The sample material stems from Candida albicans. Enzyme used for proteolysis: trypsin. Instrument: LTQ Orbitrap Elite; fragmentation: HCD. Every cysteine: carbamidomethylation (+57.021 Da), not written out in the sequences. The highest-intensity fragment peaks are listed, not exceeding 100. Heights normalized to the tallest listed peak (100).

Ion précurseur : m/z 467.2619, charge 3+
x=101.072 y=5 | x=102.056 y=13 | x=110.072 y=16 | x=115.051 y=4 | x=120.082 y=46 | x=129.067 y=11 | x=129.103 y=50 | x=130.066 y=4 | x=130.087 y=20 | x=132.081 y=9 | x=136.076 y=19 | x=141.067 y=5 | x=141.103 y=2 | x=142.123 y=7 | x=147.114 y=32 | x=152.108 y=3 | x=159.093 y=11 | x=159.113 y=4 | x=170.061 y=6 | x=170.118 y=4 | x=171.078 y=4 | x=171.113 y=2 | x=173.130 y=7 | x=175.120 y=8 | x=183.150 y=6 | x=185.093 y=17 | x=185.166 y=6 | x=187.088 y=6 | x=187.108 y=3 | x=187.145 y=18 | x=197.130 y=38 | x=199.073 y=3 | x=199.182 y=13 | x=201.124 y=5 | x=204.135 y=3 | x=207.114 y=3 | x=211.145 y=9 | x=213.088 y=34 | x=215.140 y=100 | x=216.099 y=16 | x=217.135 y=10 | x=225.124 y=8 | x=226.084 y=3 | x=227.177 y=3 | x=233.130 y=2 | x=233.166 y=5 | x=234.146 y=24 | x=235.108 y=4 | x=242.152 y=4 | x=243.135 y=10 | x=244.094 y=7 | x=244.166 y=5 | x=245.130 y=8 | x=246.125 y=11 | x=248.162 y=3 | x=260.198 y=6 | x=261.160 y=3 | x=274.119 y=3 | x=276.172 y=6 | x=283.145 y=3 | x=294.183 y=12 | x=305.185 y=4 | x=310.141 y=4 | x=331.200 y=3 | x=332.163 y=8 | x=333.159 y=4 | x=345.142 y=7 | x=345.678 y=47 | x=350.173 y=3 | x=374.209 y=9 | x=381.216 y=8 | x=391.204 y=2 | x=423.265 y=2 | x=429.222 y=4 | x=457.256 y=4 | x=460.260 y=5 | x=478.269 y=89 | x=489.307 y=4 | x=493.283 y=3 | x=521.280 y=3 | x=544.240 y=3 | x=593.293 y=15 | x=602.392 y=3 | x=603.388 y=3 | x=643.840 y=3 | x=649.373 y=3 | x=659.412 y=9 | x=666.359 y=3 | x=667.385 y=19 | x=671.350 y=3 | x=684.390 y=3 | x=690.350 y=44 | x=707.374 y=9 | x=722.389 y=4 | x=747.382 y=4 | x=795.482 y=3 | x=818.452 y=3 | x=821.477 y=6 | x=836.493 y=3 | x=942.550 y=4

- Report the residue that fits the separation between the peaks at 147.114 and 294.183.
  A residue mass of 147.068, that of phenylalanine (F), matches the observed gap of 147.069.

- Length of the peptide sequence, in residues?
  The peptide has 11 residues.

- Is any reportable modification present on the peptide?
  No modifications to list.

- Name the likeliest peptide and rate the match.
  ITNEFKPLYFK, very strong, 99%

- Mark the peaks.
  [(215.140, "b(2)"), (129.103, "y(1)-H2O"), (120.082, "imm. F"), (197.130, "b(2)-H2O"), (147.114, "y(1)"), (130.087, "y(1)-NH3"), (667.385, "y(5)"), (136.076, "imm. Y"), (187.145, "a(2)"), (102.056, "imm. E"), (294.183, "y(2)"), (374.209, "int. PLY"), (345.142, "int. TNE"), (276.172, "y(2)-H2O"), (942.550, "y(7)"), (643.840, "y(10)²⁺"), (521.280, "int. PLYF"), (795.482, "y(6)")]
Further peaks fit a co-eluting peptide: ELPDPFSK/2 at m/z 466.74, with y(2) 234.146, b(2) 243.135, y(3) 381.216, y(4) 478.269, y(5) 593.293, y(6) 690.350